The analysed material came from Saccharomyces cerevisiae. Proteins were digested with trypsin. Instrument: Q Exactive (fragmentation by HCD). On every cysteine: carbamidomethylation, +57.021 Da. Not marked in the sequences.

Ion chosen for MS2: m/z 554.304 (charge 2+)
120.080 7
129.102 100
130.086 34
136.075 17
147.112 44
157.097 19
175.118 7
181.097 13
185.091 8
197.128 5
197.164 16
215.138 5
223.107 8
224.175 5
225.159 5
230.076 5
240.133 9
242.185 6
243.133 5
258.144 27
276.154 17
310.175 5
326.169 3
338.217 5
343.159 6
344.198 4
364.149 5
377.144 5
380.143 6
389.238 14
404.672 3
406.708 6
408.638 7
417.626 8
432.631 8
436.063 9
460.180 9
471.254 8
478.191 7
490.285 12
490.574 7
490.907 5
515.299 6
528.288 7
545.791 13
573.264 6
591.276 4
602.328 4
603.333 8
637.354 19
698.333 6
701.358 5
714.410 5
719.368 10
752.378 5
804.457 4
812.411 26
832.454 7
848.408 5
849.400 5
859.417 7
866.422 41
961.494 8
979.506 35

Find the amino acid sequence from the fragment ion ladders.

Precursor neutral mass is 1106.593 Da (m/z 554.304, charge state 2+).

y ladder, starting at 19.018 for water plus a proton, read from the C-terminus:
y1 147.112: +128.094 = K
y2 276.154: +129.042 = E
y3 389.238: +113.084 = L/I
y4 490.285: +101.047 = T
y5 637.354: +147.069 = F
y6 752.378: +115.024 = D
y7 866.422: +114.044 = N
y8 979.506: +113.084 = L/I
From the end of the y ladder to the whole peptide (MH+): 128.09 = K

The b series is read from the N-terminus and starts from a proton (1.007):
b2 242.185: +241.178 = a gap that may be K + L/I (this step gives no order)
b4 471.254: +229.069 = a gap that may be D + N (this step gives no order)
b6 719.368: +248.114 = a gap that may be F + T (this step gives no order)
b7 832.454: +113.086 = L/I
b8 961.494: +129.040 = E
From the last b ion to the whole peptide (MH+, less water): 128.10 = K

We match the spectrum to KLNDFTLEK, calculated mass 1106.597 Da. Caveat: nothing in these steps tells L from I.

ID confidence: confident
Identified fragments: imm F = 120.080, y1-H2O = 129.102, y1-NH3 = 130.086, y1 = 147.112, internal-TL-H2O = 197.128, internal-TL = 215.138, b2-H2O = 224.175, b2-NH3 = 225.159, internal-ND = 230.076, b2 = 242.185, internal-LE = 243.133, y2-H2O = 258.144, y2 = 276.154, y5-H2O++ = 310.175, b3-H2O = 338.217, internal-LND = 343.159, internal-DFT = 364.149, internal-NDF = 377.144, y3 = 389.238, b4 = 471.254, internal-NDFT = 478.191, y4 = 490.285, prec-NH3++ = 545.791, y5 = 637.354, b6-H2O = 701.358, b6 = 719.368, y6 = 752.378, a7 = 804.457, b7 = 832.454, y7-H2O = 848.408, y7-NH3 = 849.400, y7 = 866.422, b8 = 961.494, y8 = 979.506